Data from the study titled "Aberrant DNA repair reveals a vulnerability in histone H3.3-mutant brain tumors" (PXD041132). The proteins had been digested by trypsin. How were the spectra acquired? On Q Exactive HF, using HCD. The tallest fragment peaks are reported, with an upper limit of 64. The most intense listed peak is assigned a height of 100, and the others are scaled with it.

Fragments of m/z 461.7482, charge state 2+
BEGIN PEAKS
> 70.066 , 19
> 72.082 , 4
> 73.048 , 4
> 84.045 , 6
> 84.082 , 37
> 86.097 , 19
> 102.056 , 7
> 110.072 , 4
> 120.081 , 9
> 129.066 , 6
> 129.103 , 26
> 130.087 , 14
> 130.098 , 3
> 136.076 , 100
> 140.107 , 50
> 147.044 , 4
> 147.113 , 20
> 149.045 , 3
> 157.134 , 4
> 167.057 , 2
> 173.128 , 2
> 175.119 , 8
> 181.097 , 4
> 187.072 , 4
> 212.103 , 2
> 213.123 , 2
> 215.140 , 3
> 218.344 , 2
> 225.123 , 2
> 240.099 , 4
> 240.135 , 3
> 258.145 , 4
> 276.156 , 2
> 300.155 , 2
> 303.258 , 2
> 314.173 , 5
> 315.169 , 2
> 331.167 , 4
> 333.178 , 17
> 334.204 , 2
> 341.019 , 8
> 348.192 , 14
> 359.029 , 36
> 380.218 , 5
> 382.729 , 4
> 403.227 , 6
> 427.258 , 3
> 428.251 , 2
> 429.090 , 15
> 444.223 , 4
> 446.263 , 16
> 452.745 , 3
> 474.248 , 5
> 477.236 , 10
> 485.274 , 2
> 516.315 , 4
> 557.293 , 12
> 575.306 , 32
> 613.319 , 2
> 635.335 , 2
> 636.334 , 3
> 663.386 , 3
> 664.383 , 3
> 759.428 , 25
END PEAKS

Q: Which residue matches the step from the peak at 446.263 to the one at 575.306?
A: Gap of 129.043 observed, consistent with residue mass 129.043 for glutamate (E).

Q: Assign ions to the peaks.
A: 147.113: y1; 276.156: y2; 333.178: y3; 446.263: y4; 575.306: y5; 759.428: y6; 380.218: y6++; 348.192: b2; 477.236: b3; 129.103: y1-H2O; 130.087: y1-NH3; 258.145: y2-H2O; 315.169: y3-H2O; 428.251: y4-H2O; 557.293: y5-H2O; 331.167: b2-NH3; 452.745: precursor-H2O++; 187.072: int(GE); 300.155: int(ELG); 314.173: int(K(+56.03)E); 427.258: int(K(+56.03)EL); 84.045: immonium E-H2O; 84.082: immonium K-NH3; 86.097: immonium L/I; 102.056: immonium E; 136.076: immonium Y

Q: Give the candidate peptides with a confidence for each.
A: YK(+56.03)ELGEK
Estimated confidence: fairly high, 90%
Competing matches: none

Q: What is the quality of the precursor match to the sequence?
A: Since the calculated m/z is 461.7477, the error works out to +1.2 ppm.

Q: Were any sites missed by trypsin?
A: Zero missed sites.

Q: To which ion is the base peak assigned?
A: m/z 136.076 is assigned as immonium Y, that is, the immonium ion of tyrosine.

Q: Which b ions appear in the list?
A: b2 and b3.